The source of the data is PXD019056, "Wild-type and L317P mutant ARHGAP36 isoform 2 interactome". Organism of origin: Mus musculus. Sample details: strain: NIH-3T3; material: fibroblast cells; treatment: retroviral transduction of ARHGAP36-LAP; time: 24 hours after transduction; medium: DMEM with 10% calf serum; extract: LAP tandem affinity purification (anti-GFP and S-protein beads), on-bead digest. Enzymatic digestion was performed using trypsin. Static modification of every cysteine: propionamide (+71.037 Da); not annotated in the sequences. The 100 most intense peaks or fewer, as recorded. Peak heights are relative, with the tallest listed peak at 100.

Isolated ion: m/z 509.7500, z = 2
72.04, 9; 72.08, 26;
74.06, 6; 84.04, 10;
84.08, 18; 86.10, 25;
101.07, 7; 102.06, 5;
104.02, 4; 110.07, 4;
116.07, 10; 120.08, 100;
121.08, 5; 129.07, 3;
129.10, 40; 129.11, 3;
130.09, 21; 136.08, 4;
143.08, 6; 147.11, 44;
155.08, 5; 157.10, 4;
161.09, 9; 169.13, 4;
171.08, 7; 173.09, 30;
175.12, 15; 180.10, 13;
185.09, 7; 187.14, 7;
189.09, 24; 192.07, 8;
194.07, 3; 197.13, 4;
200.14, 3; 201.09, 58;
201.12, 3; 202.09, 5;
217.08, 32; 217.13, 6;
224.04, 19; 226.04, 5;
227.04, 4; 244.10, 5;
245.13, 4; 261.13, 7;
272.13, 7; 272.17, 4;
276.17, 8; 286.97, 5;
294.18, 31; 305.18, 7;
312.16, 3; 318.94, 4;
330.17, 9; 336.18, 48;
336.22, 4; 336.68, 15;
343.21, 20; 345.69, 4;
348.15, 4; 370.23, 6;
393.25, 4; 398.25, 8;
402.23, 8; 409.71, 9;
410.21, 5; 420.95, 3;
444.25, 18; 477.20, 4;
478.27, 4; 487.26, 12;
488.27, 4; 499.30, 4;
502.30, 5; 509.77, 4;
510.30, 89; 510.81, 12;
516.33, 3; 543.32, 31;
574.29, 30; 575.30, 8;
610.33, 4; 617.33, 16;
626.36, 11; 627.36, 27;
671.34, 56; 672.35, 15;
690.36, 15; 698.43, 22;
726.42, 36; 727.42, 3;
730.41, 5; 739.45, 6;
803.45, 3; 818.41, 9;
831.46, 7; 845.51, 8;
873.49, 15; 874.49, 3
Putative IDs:
#1 AEFPSGSAPR (prob. 99%)
Mods: none; Molecular formula: C44H67N13O15; Monoisotopic mass: 1017.4880 Da; Precursor error: -2.5 ppm; Share of listed intensity explained: 35%; Bond coverage: 7 of 9; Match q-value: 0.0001; Measured neutral mass: 1017.485 Da; Stretches of unproven order: A1-E2, G6-S7
Peaks accounted for: y1 at 175.12 | y2 at 272.17 | y3 at 343.21 | y5 at 487.26 | y6 at 574.29 | y7 at 671.34 | y7 2+ at 336.18 | y8 at 818.41 | y8 2+ at 409.71 | b2 at 201.09 | b3 at 348.15 | a2 at 173.09 | imm(E-H2O) at 84.04 | imm(E) at 102.06 | imm(F) at 120.08 | imm(R) at 129.11 | imm(F) 13C at 121.08 | b2 13C at 202.09 | y7 2+ 13C at 336.68 | y8 2+ 13C at 410.21 | y6 13C at 575.30 | y7 13C at 672.35